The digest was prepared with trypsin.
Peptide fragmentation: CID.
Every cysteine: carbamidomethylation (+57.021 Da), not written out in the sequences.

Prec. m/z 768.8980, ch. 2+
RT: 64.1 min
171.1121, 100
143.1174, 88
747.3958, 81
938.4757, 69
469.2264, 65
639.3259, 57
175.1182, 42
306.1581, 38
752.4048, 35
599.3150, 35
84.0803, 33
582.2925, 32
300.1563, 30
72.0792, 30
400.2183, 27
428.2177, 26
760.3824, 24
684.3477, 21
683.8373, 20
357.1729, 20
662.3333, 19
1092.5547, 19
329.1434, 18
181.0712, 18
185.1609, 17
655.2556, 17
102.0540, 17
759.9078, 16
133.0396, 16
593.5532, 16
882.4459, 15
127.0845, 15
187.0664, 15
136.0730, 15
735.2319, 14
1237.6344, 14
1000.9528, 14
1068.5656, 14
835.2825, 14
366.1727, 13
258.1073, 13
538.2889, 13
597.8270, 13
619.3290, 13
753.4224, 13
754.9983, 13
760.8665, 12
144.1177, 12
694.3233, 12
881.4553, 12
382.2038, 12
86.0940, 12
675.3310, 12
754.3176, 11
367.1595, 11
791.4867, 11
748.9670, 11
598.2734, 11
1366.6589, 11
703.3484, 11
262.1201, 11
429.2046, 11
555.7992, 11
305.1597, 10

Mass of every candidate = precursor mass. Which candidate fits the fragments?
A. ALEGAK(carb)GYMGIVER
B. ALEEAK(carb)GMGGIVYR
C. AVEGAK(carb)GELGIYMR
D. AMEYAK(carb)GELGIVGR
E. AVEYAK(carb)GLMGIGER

C

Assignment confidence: 0.90
Peak annotations:
y1+: 175.1182
y2+: 306.1581
y3+: 469.2264
y5+: 639.3259
y6+: 752.4048
y7+: 881.4553
y8+: 938.4757
y11+: 1237.6344
y11++: 619.3290
y12+: 1366.6589
y12++: 683.8373
b2+: 171.1121
b3+: 300.1563
b4+: 357.1729
b5+: 428.2177
b6+: 599.3150
b11+: 1068.5656
y9-NH3+: 1092.5547
y12-NH3++: 675.3310
b6-NH3+: 582.2925
a2+: 143.1174
a5+: 400.2183
precursor-NH3++: 760.3824
int. EGA: 258.1073
int. EGAK(carb): 429.2046
V immonium: 72.0792
L/I immonium: 86.0940
E immonium: 102.0540
Y immonium: 136.0730